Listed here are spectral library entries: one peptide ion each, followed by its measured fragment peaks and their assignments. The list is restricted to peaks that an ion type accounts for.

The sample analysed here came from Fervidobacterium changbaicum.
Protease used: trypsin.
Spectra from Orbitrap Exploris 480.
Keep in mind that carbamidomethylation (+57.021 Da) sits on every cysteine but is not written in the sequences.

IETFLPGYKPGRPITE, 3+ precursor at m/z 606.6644
120.0805	666	imm. F
136.0756	251	imm. Y
155.0822	138	internal-PG
183.1494	77	internal-LP-CO
211.1438	59	internal-LP
215.1388	659	a2
221.1280	267	internal-TF-CO
231.0949	50	y2-H2O
233.1648	102	internal-FL-CO
243.1330	429	b2
249.1240	380	internal-TF
261.1590	79	internal-FL
292.1657	63	internal-YK
318.1444	233	internal-PGY
360.1549	145	internal-ETF-H2O
362.2088	94	internal-TFL
378.1669	105	internal-ETF
446.2379	147	internal-PGYK
559.3031	39	y10++
664.3746	211	y12++
737.9103	61	y13++
769.4175	999	y7
779.9094	49	y14-NH3++
788.4227	231	y14++
843.9439	54	y15-H2O++
852.9524	80	y15++
897.5114	182	y8
1060.5748	61	y9
1117.6051	124	y10
1214.6531	950	y11
Confidence in the match: 0.99